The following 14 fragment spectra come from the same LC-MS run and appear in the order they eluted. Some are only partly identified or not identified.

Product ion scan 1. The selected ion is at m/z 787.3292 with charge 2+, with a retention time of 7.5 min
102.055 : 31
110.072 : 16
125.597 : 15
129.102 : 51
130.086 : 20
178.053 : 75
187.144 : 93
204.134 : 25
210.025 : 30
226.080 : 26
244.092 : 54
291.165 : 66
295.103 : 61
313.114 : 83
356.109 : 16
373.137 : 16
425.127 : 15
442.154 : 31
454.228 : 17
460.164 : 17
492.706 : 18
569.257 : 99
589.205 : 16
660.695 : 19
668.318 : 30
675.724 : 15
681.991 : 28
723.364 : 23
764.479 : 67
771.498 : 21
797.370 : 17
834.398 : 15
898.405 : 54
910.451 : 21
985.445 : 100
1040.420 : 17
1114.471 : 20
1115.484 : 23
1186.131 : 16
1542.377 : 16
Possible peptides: no peptide assigned
Neutral mass: 1572.644 Da

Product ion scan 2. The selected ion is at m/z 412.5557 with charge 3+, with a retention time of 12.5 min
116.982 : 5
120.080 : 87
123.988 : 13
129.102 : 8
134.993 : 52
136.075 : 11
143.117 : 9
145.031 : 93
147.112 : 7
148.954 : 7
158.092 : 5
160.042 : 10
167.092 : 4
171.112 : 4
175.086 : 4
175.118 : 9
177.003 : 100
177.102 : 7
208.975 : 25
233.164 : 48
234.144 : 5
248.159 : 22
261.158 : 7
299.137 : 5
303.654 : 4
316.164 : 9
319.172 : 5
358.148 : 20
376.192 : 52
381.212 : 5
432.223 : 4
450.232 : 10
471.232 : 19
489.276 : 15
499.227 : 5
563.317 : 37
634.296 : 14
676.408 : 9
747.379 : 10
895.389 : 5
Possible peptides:
* YH[Carbamidomethyl]IYLLGSGR: possible, 45%
* [Carbamidomethyl]-YHIYLLGSGR: unlikely, 30%
The peaks do not settle the modification site.
Neutral mass: 1234.645 Da
Peak assignments for the first candidate: 136.075 (immonium Y) | 158.092 (y1-NH3+) | 175.118 (y1+) | 319.172 (y3+) | 358.148 (b2+) | 376.192 (y4+) | 471.232 (b3+) | 489.276 (y5+) | 634.296 (b4+) | 747.379 (b5+)

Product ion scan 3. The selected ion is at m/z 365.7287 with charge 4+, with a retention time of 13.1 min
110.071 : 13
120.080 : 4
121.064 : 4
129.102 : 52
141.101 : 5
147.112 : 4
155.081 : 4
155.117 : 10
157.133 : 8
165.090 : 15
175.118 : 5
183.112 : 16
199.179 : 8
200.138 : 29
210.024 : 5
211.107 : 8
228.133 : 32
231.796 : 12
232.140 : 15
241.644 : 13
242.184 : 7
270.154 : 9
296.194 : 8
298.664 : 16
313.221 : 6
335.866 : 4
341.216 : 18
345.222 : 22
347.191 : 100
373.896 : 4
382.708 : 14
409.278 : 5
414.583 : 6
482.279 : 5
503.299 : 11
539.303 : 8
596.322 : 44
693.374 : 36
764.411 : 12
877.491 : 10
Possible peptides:
* LNLLKLAPGGHLGR as its M+1 isotope: confident, 99%
Mods: none | Explained intensity: 75% | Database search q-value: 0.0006 | Protein: Large ribosomal subunit protein uL4 (rpl4, Q54Z69) | Neutral mass: 1458.886 Da (M+1 peak)
Peak assignments: 110.071 (immonium H) | 155.081 (internal PG) | 175.118 (y1+) | 200.138 (a2+) | 211.107 (b2-NH3+) | 228.133 (b2+) | 231.796 (y7+++) | 232.140 (y2+) | 241.644 (y4++) | 242.184 (internal LK) | 270.154 (y5++) | 298.664 (y6++) | 313.221 (a3+) | 335.866 (y10+++) | 341.216 (b3+) | 345.222 (y3+) | 347.191 (y7++) | 382.708 (y8++) | 482.279 (y4+) | 503.299 (y10++) | 539.303 (y5+) | 596.322 (y6+) | 693.374 (y7+) | 764.411 (y8+) | 877.491 (y9+)

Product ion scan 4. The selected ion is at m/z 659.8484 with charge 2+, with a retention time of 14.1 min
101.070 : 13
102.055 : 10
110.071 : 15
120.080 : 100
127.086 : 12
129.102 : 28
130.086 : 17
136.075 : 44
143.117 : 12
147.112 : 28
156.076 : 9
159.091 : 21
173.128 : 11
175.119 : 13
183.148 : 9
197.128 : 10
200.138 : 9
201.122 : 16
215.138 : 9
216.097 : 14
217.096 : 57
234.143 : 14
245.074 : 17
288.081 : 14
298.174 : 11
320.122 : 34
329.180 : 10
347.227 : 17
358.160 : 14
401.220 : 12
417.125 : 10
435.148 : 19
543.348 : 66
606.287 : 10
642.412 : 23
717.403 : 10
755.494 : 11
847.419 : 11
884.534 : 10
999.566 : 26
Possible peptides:
* [Carbamidomethyl]-FDDEIVPVTVK: possible, 40%
* FD[Carbamidomethyl]DEIVPVTVK: unlikely, 30%
The peaks do not settle the modification site.
Neutral mass: 1317.682 Da
Peak assignments for the first candidate: 102.055 (immonium E) | 120.080 (immonium F) | 129.102 (y1-H2O+) | 130.086 (y1-NH3+) | 147.112 (y1+) | 173.128 (internal VT-CO) | 197.128 (internal VP) | 201.122 (internal VT) | 245.074 (internal DE) | 298.174 (internal PVT) | 320.122 (b2+) | 347.227 (y3+) | 358.160 (internal DEI) | 435.148 (b3+) | 543.348 (y5+) | 642.412 (y6+) | 755.494 (y7+) | 884.534 (y8+) | 999.566 (y9+)

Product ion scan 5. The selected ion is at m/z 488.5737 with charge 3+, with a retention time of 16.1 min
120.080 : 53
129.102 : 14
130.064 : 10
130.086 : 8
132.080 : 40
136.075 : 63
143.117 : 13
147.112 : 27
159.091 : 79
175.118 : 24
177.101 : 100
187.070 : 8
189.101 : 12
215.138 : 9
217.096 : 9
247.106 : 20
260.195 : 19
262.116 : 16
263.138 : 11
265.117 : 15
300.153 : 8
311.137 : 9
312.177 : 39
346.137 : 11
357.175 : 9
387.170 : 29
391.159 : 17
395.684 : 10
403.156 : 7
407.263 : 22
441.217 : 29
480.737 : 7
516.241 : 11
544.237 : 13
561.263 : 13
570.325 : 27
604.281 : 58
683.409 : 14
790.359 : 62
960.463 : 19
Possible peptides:
* [Carbamidomethyl]-FGELGIWYEHR: likely, 70%
Neutral mass: 1462.699 Da
Peak assignments: 120.080 (immonium F) | 136.075 (immonium Y) | 159.091 (immonium W) | 175.118 (y1+) | 177.101 (a1+) | 187.070 (internal GE) | 262.116 (b2+) | 300.153 (internal GEL) | 312.177 (y2+) | 357.175 (internal GELG) | 387.170 (y5-NH3++) | 391.159 (b3+) | 395.684 (y5++) | 441.217 (y3+) | 480.737 (y7++) | 561.263 (b5+) | 604.281 (y4+) | 790.359 (y5+) | 960.463 (y7+)

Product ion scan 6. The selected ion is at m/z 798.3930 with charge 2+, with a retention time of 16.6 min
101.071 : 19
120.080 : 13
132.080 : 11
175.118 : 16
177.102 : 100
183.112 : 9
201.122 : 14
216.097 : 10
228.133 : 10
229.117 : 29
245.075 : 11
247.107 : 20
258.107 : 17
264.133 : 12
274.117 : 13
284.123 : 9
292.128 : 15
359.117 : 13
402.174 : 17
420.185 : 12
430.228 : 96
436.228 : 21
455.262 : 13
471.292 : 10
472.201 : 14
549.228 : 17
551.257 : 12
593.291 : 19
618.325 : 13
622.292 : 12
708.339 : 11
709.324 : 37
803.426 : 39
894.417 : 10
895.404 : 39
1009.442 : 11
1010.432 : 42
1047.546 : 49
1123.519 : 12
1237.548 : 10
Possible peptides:
* [Carbamidomethyl]-FSQEPFPLYPGEK: likely, 70%
Neutral mass: 1594.771 Da
Peak assignments: 101.071 (immonium Q) | 120.080 (immonium F) | 177.102 (a1+) | 216.097 (internal SQ) | 258.107 (internal QE) | 264.133 (a2+) | 274.117 (b2-H2O+) | 284.123 (internal PGE) | 292.128 (b2+) | 402.174 (b3-H2O+) | 420.185 (b3+) | 430.228 (y4+) | 455.262 (internal PFPL) | 549.228 (b4+) | 593.291 (y5+) | 618.325 (internal PFPLY) | 803.426 (y7+) | 1047.546 (y9+)

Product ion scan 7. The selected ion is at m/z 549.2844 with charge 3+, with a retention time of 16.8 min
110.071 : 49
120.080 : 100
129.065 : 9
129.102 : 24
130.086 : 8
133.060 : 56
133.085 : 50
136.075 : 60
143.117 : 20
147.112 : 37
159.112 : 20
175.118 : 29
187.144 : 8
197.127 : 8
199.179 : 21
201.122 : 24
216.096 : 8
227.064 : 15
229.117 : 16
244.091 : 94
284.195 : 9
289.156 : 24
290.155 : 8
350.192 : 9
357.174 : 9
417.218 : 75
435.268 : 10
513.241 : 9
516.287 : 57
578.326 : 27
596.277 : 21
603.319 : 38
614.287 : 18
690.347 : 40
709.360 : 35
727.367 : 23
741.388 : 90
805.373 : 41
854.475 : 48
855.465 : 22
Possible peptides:
* FDLHTIIDSSVQNR as its M+1 isotope: confident, 99%
Mods: none | Explained intensity: 47% | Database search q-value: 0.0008 | Protein: ATP citrate synthase (DDB_G0278341, Q54YA2) | Neutral mass: 1644.831 Da (M+1 peak)
Peak assignments: 110.071 (immonium H) | 120.080 (immonium F) | 175.118 (y1+) | 201.122 (internal DL-CO) | 229.117 (internal DL) | 289.156 (y2+) | 417.218 (y3+) | 513.241 (b4+) | 516.287 (y4+) | 596.277 (b5-H2O+) | 603.319 (y5+) | 614.287 (b5+) | 690.347 (y6+) | 709.360 (b6-H2O+) | 727.367 (b6+) | 805.373 (y7+)

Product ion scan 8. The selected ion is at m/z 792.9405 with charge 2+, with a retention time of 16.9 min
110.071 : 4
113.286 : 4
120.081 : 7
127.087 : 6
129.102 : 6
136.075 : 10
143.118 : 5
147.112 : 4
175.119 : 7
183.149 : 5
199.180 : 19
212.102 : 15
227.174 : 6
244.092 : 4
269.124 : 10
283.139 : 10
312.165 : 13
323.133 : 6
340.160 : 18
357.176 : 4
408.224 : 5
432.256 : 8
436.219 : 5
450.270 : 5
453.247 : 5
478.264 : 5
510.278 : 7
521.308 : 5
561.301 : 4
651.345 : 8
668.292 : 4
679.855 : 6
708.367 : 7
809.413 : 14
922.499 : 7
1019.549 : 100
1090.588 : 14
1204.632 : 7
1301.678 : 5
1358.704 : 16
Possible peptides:
* LIGPNAPITFESGLR: confident, 99%
Mods: none | Precursor mass error: -0.4 ppm | Explained intensity: 75% | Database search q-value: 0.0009 | Protein: Hydroxymethylglutaryl-CoA synthase A (hgsA, P54872) | Neutral mass: 1583.866 Da
Peak assignments: 120.081 (immonium F) | 175.119 (y1+) | 199.180 (a2+) | 212.102 (internal PN) | 227.174 (b2+) | 269.124 (internal GPN) | 283.139 (internal PNA) | 340.160 (internal GPNA) | 432.256 (y4+) | 478.264 (b5-NH3+) | 510.278 (y9++) | 561.301 (y5+) | 651.345 (y12++) | 679.855 (y13++) | 708.367 (y6+) | 809.413 (y7+) | 922.499 (y8+) | 1019.549 (y9+) | 1090.588 (y10+) | 1204.632 (y11+) | 1301.678 (y12+) | 1358.704 (y13+)

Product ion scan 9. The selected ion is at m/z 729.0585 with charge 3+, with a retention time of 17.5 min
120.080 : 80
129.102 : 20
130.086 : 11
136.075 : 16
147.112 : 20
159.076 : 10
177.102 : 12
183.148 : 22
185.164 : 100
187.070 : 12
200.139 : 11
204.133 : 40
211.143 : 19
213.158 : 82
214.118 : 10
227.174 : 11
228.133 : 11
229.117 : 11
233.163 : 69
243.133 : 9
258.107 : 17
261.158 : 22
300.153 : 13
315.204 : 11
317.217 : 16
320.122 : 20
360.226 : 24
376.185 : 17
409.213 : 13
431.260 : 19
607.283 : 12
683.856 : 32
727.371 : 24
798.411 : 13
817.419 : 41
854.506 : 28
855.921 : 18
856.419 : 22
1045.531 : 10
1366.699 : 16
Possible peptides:
* VIFIDAASPYDHPNVINIGK as its M+2 isotope: confident, 99%
Mods: none | Explained intensity: 81% | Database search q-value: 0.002 | Protein: Mitochondrial import inner membrane translocase subunit tim50 (timm50, Q55C70) | Neutral mass: 2184.154 Da (M+2 peak)
Peak assignments: 120.080 (immonium F) | 129.102 (y1-H2O+) | 130.086 (y1-NH3+) | 136.075 (immonium Y) | 147.112 (y1+) | 159.076 (internal AS) | 185.164 (a2+) | 187.070 (internal DA) | 200.139 (internal IN-CO) | 204.133 (y2+) | 213.158 (b2+) | 214.118 (internal NV) | 228.133 (internal IN) | 229.117 (internal ID) | 233.163 (internal IF-CO) | 258.107 (internal DAA) | 261.158 (internal IF) | 300.153 (internal IDA) | 317.217 (y3+) | 360.226 (b3+) | 376.185 (internal FID) | 431.260 (y4+) | 683.856 (y12++) | 727.371 (y13++) | 798.411 (y15++) | 854.506 (y8+) | 855.921 (y16++) | 856.419 (y16++ isotope) | 1366.699 (y12+)

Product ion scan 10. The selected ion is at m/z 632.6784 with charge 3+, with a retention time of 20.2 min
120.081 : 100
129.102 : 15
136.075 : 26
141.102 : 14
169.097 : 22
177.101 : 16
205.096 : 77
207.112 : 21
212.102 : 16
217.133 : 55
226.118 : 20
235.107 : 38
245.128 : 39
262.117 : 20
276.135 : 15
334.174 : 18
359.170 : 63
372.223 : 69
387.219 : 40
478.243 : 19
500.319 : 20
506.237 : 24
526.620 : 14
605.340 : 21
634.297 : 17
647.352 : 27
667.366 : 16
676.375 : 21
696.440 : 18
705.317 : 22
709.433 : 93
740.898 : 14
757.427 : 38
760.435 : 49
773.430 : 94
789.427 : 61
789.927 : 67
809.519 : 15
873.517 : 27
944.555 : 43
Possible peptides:
* FGIPFNFQAILM[Oxidation]KPQK as its M+1 isotope: confident, 99%
Mods: oxidation on M12 | Explained intensity: 56% | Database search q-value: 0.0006 | Protein: V-type proton ATPase subunit C (vatC, P54648) | Neutral mass: 1895.013 Da (M+1 peak)
Peak assignments: 120.081 (immonium F) | 129.102 (y1-H2O+) | 177.101 (a2+) | 205.096 (b2+) | 359.170 (internal PFN) | 372.223 (y3+) | 500.319 (y4+) | 506.237 (internal PFNF) | 526.620 (y13+++) | 634.297 (internal PFNFQ) | 647.352 (y5+) | 667.366 (y11++) | 696.440 (y6-CH4SO+) | 740.898 (y12++) | 757.427 (y13-CH4SO++) | 760.435 (y6+) | 789.427 (y13++) | 789.927 (y13++ isotope) | 809.519 (y7-CH4SO+) | 873.517 (y7+) | 944.555 (y8+)

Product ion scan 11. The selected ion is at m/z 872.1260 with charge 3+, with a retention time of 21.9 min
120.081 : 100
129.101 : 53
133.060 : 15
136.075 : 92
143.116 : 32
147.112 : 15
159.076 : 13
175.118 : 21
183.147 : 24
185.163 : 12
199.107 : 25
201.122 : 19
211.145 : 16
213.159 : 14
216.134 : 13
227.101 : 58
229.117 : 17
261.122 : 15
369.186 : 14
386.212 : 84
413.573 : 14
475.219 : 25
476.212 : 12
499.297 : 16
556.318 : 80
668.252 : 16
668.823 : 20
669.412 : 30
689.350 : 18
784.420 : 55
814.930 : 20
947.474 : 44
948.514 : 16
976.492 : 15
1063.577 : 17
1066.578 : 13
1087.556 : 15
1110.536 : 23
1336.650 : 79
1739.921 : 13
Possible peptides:
* SKLIFPYVDITPEYYDLGLPNR as its M+1 isotope: probable, 90%
Mods: none | Explained intensity: 69% | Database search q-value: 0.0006 | Protein: Isocitrate dehydrogenase [NADP], mitochondrial (idhM, Q75JR2) | Neutral mass: 2613.356 Da (M+1 peak)
Peak assignments: 120.081 (immonium F) | 136.075 (immonium Y) | 175.118 (y1+) | 183.147 (internal LP-CO) | 199.107 (b2-NH3+) | 201.122 (internal DI-CO) | 211.145 (internal LP) | 216.134 (b2+) | 227.101 (internal PE) | 229.117 (internal DI) | 261.122 (internal PY) | 369.186 (y3-NH3+) | 386.212 (y3+) | 475.219 (internal PYVD) | 499.297 (y4+) | 556.318 (y5+) | 668.252 (internal PEYYD) | 668.823 (y11++) | 689.350 (internal PYVDIT) | 784.420 (y7+) | 1063.577 (b9+) | 1336.650 (y11+)

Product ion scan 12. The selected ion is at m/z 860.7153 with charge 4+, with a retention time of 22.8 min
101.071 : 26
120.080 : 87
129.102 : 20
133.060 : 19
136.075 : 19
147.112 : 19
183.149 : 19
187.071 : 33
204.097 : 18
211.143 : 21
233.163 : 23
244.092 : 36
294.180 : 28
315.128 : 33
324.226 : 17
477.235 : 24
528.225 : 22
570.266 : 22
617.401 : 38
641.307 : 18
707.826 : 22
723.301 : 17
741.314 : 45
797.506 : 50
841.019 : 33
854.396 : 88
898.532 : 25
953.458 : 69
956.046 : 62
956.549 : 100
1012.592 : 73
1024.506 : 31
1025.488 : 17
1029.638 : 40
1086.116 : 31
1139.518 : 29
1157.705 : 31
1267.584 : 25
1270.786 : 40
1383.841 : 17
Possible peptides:
* SQSDHSVLVADQFIDDSPIILQGLNKPILFK as its M+2 isotope: confident, 99%
Mods: none | Explained intensity: 90% | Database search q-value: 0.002 | Protein: Dolichyl-diphosphooligosaccharide--protein glycosyltransferase 48 kDa subunit (ddost, Q54E62) | Neutral mass: 3438.832 Da (M+2 peak)
Peak assignments: 101.071 (immonium Q) | 120.080 (immonium F) | 129.102 (y1-H2O+) | 147.112 (y1+) | 183.149 (internal PI-CO) | 187.071 (internal AD) | 211.143 (internal PI) | 244.092 (internal DQ) | 294.180 (y2+) | 315.128 (internal ADQ) | 324.226 (internal PII) | 477.235 (b9++) | 570.266 (b11++) | 617.401 (y5+) | 707.826 (b13++) | 723.301 (b7-H2O+) | 741.314 (b7+) | 797.506 (y14++) | 841.019 (y15++) | 854.396 (b8+) | 898.532 (y16++) | 953.458 (b9+) | 956.046 (y17++) | 956.549 (y17++ isotope) | 1012.592 (y18++) | 1024.506 (b10+) | 1029.638 (y9+) | 1086.116 (y19++) | 1139.518 (b11+) | 1157.705 (y10+) | 1267.584 (b12+) | 1270.786 (y11+) | 1383.841 (y12+)

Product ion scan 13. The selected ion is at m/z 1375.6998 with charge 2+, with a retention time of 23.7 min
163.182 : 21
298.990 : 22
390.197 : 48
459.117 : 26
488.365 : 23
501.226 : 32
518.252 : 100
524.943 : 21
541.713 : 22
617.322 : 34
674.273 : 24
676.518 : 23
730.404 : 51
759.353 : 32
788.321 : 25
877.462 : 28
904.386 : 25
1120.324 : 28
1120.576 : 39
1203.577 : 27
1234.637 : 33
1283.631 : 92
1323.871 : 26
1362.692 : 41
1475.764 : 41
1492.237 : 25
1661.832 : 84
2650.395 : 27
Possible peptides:
* LAPAGSYNTNVWLQNAATFLVQGGEK as its M+1 isotope: likely, 75%
* LAPAGSYN[Deamidated]TNVWLQNAATFLVQGGEK: unlikely, 10%
* LAPAGSYNTN[Deamidated]VWLQNAATFLVQGGEK: unlikely, 5%
The extra dalton could be deamidation or an isotope peak.
Protein: Probable cycloartenol-C-24-methyltransferase 1 (smt1, Q54I98) | Neutral mass: 2749.385 Da (M+1 peak)
Peak assignments for the first candidate: 390.197 (y4+) | 501.226 (y5-NH3+) | 518.252 (y5+) | 617.322 (y6+) | 730.404 (y7+) | 877.462 (y8+) | 1120.576 (y11+) | 1234.637 (y12+) | 1362.692 (y13+) | 1475.764 (y14+) | 1661.832 (y15+)

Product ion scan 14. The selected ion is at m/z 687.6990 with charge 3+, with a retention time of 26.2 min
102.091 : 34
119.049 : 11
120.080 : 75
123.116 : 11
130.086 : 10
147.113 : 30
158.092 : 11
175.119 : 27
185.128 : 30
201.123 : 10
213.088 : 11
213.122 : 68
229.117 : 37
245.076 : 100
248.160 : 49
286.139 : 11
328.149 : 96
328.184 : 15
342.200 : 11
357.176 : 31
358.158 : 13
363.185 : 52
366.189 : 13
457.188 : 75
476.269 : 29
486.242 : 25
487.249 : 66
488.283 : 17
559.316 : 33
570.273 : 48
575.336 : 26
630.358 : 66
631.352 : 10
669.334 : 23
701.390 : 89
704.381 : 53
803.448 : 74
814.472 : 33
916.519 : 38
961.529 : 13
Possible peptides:
* VEQLDTIATEFIAAAAE[Methyl]VR: probable, 85%
Mods: methylation on E17 | Precursor mass error: -1.8 ppm | Explained intensity: 31% | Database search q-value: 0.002 | Protein: Protein disulfide-isomerase 1 (pdi1, Q86IA3) | Neutral mass: 2060.075 Da
Peak assignments: 120.080 (immonium F) | 158.092 (y1-NH3+) | 175.119 (y1+) | 201.123 (a2+) | 229.117 (b2+) | 286.139 (internal AAE[Methyl]) | 342.200 (y7-H2O++) | 357.176 (b3+) | 488.283 (y4+) | 559.316 (y5+) | 630.358 (y6+) | 701.390 (y7+) | 814.472 (y8+) | 961.529 (y9+)

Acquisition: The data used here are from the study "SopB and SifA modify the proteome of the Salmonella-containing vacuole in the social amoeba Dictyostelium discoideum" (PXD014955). The study's record names Dictyostelium discoideum and Salmonella enterica subsp. enterica serovar Typhimurium str. 14028S. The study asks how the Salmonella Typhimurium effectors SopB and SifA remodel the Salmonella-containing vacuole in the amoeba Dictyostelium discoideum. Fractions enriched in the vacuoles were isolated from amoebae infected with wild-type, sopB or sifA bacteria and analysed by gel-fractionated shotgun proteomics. Experimental condition: fraction: gel slice 6. The enzyme used for digestion was trypsin. The measurements used Q Exactive as the mass spectrometer and HCD for fragmentation.